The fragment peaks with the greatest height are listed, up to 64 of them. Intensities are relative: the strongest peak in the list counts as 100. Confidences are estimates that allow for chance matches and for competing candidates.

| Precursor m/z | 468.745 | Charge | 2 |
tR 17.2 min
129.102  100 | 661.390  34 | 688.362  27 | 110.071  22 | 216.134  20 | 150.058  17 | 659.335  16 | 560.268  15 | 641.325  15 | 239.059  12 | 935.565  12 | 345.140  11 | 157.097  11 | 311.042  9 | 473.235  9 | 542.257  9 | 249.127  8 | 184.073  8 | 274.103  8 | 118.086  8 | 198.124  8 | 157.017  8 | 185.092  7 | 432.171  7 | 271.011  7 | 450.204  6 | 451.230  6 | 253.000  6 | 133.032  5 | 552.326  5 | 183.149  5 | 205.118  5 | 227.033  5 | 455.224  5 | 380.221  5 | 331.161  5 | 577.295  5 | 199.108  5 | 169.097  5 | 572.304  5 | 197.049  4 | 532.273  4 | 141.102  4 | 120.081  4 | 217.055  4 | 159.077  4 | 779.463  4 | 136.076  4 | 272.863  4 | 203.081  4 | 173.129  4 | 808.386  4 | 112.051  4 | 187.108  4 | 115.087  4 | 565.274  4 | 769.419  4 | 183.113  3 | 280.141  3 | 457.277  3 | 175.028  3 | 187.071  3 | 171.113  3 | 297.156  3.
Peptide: KSDAASKVM
Confidence: 0.99
Formula: C38H69N11O14S
Monoisotopic mass: 935.4746 Da
Cleavages seen: 7 of 8
Source protein: Eukaryotic translation initiation factor 3 subunit M (EIF3M, Q7L2H7)
Protein positions: 177-185
Precursor neutral mass: 935.475 Da
Peaks accounted for:
- y1, 150.06
- y2, 249.13
- y8, 808.39
- b2, 216.13
- b3, 331.16
- b5, 473.24
- b6, 560.27
- b7, 688.36
- b2-18, 198.12
- b2-17, 199.11
- b5-18, 455.22
- b6-18, 542.26
- b8-18, 769.42
- a6, 532.27
- int SDA, 274.10
- int SDAA, 345.14

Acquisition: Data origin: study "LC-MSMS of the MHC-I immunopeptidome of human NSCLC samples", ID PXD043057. Species: Homo sapiens. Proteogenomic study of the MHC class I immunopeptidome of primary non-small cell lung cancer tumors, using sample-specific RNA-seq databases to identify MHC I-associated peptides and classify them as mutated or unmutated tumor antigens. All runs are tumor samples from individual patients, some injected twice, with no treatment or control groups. These peptides were analyzed without prior protease digestion. Acquired on orbitrap.